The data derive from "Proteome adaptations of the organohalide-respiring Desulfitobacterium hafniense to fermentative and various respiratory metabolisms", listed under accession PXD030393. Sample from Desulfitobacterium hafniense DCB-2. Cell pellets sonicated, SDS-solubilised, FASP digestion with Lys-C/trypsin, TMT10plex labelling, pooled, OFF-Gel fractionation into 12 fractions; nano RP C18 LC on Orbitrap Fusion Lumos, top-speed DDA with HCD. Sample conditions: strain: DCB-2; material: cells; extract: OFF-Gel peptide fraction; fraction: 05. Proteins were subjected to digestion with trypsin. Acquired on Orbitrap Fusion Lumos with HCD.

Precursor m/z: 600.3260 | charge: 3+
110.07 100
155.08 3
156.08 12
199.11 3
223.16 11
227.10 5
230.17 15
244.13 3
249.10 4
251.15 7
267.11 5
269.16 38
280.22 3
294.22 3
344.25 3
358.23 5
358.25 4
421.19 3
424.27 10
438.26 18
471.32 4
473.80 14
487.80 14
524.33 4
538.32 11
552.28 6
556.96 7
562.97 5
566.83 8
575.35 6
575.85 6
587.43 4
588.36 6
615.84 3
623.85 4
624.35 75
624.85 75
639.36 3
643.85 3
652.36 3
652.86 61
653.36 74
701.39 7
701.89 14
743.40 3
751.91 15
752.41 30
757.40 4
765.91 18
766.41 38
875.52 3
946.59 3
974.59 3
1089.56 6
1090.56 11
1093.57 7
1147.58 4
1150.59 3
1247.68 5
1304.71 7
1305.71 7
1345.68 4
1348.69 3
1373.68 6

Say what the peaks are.
H immonium: 110.07
b7++ isotope: 624.85
b7++: 624.35
b8++ isotope: 653.36
b8++: 652.86
y2: 269.16
b10++: 765.91
b3++: 438.26
intact tag: 230.17
b4++: 487.80
b5++: 538.32
b6++: 566.83
y2-H2O: 251.15
b8 isotope: 1305.71
b8: 1304.71
b9++: 701.39
y5: 552.28
b7: 1247.68
internal-EH: 267.11
internal-PE: 227.10
b1: 587.43
b10-NH3++: 757.40
internal-EH-H2O: 249.10
b2++: 358.25
b3: 875.52
b8-H2O++: 643.85
b4: 974.59
internal-GPEH: 421.19
internal-PE-CO: 199.11
a4: 946.59
internal-GP: 155.08
b7-NH3++: 615.84
b1++: 294.22

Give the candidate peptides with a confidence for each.
1. (+229.16)-K(+229.16)QC(+57.02)VTGDGPEHI [very high]

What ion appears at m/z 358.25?
Peak at m/z 358.25, assigned b2++: the first 2 residues (KQ), charge 2+.